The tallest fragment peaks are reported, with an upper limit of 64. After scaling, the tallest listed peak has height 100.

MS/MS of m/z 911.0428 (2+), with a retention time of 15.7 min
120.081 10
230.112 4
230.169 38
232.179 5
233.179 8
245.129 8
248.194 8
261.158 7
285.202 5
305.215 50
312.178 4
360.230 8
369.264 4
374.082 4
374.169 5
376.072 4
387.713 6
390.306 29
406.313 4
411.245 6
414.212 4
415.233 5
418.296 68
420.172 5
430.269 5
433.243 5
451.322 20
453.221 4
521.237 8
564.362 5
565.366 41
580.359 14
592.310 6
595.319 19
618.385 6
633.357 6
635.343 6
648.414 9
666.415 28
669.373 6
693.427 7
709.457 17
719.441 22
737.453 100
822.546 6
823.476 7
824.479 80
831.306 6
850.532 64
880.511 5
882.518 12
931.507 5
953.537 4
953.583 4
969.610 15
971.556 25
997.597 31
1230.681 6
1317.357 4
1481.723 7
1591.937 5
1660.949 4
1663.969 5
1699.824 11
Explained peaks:
| m/z | ion |
|---|---|
| 451.322 | y1 +K[+304.2071] |
| 580.359 | y2 +E |
| 824.479 | y4 +PF |
| 971.556 | y5 +F |
| 418.296 | b1 +[+304.2071]-L |
| 565.366 | b2 +F |
| 666.415 | b3 +T |
| 737.453 | b4 +A |
| 850.532 | b5 +L |
| 997.597 | b6 +F |
| 953.537 | y5-H2O |
| 648.414 | b3-H2O |
| 719.441 | b4-H2O |
| 390.306 | a1 |
| 709.457 | a4 |
| 969.610 | a6 |
| 245.129 | internal FP |
| 261.158 | internal LF |
| 374.169 | internal PFE |
| 433.243 | internal FTAL |
| 521.237 | internal FPFE |
| 120.081 | immonium F |
| 305.215 | tag ion |
Possible identities:
* [+304.2071]-LFTALFPFEK[+304.2071], 99%
Formula: C78[13C]14H139N13[15N]4O20 | Monoisotopic mass: 1820.0733 Da | Taxon: Homo sapiens | Residues the ladder does not order: P7-F8

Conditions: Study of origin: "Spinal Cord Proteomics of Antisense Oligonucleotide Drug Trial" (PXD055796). Material from Homo sapiens was analysed. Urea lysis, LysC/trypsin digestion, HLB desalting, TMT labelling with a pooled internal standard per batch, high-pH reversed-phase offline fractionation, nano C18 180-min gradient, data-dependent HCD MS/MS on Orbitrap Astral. Conditions of this sample: run type: fraction series; material: spinal cord tissue; extract: high-pH reversed-phase peptide fraction; fraction: 58. Proteolysis: trypsin. The mass spectrometer used was Orbitrap Astral, with HCD as the fragmentation method.